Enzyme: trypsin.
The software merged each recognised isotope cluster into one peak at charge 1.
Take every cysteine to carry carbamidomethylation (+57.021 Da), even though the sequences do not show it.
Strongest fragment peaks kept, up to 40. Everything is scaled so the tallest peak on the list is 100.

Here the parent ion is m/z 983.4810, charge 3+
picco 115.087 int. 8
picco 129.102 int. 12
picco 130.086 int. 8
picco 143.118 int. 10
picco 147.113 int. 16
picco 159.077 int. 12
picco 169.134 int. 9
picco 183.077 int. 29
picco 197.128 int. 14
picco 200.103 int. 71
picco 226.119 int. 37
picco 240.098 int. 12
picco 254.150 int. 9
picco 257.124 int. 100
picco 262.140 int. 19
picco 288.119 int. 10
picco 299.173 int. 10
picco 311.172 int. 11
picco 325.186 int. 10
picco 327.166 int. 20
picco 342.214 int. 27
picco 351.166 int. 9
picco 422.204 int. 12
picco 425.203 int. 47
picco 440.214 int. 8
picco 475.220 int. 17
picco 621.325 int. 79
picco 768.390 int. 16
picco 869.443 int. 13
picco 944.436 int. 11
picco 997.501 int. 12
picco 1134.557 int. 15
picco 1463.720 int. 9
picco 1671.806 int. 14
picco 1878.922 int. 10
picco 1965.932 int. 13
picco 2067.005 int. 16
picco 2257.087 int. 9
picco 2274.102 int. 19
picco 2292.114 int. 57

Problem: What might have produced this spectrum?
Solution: AQGISAEPQTSSSLQDLTHQTFPVYDK
Estimated confidence: almost certain

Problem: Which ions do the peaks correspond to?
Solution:
mz,ion
147.113,y1
262.140,y2
425.203,y3
621.325,y5
768.390,y6
869.443,y7
997.501,y8
1134.557,y9
1463.720,y12
1878.922,y16
2067.005,y18
2292.114,y20
200.103,b2
257.124,b3
129.102,y1-H2O
130.086,y1-NH3
2274.102,y20-H2O
183.077,b2-NH3
240.098,b3-NH3
440.214,b5-NH3
159.077,int(SA)
169.134,int(PV-CO)
197.128,int(PV)
226.119,int(PQ)
288.119,int(SAE)
299.173,int(QGI)
327.166,int(PQT)
475.220,int(PVYD)

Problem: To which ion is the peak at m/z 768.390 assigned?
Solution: Assignment for m/z 768.390: y6, i.e. the last 6 residues (FPVYDK), charge 1+.

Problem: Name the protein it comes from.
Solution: SFRICE_041075 (SFRICE_041075, A0A2H1V3Y1, Spodoptera frugiperda), residues 134 to 160.

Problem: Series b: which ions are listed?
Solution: b2 and b3.

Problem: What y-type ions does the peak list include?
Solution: y1, y2, y3, y5, y6, y7, y8, y9, y12, y16, y18 and y20.